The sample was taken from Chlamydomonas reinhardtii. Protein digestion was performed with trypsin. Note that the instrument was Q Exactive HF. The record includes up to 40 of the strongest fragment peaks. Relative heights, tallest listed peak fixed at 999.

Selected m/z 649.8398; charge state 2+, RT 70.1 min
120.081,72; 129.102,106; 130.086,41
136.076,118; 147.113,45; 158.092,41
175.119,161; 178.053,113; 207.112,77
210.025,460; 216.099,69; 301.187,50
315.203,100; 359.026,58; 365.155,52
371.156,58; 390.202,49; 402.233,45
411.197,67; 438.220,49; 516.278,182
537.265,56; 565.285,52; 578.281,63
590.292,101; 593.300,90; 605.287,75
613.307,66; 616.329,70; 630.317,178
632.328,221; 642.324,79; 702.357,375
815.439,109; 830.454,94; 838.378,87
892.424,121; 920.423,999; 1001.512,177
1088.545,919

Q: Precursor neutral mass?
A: Evaluating 2 × (m/z − 1.00728) gives 1297.665 Da.

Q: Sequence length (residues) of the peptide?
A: The peptide is 13 residues long.

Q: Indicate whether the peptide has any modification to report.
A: Modifications to report: none.

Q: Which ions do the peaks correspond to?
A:
ion	m/z
y1	147.113
y3	315.203
y4	402.233
y6	516.278
y7	702.357
y8	815.439
y10	1001.512
y11	1088.545
y12++	593.300
y1-H2O	129.102
y1-NH3	130.086
int PSGE	371.156

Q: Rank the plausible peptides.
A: IPSGELWGGSPAK (99%)